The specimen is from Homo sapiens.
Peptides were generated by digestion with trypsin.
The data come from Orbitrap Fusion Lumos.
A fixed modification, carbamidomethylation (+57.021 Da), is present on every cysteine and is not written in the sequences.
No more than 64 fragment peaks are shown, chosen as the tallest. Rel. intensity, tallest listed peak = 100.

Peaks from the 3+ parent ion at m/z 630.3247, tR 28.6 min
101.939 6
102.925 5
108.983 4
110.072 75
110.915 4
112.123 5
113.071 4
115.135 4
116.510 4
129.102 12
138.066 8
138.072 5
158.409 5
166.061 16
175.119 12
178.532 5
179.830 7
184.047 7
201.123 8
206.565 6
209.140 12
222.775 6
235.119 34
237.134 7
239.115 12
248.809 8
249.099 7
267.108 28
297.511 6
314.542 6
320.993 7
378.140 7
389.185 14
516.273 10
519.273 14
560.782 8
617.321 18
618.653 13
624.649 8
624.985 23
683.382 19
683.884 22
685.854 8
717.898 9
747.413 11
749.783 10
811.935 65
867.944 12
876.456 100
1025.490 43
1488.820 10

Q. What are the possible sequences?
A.
  HEEQPRPFVLHACLR | confident

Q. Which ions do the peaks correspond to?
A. 110.072 = imm H, 175.119 = y1+, 239.115 = a2+, 249.099 = b2-H2O+, 267.108 = b2+, 378.140 = b3-H2O+, 389.185 = b6++, 519.273 = y4+, 560.782 = b9++, 617.321 = b10++, 624.649 = prec-NH3+++, 683.382 = y11++, 683.884 = y11++ 13C, 685.854 = b11++, 747.413 = y12++, 811.935 = y13++, 867.944 = y14-NH3++, 876.456 = y14++

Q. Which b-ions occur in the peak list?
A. b2, b6, b9, b10 and b11.

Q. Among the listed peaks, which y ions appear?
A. y1, y4, y11, y12, y13 and y14.

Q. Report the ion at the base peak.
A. Identity of m/z 876.456: y14++ - the last 14 residues (EEQPRPFVLHACLR), charge 2+.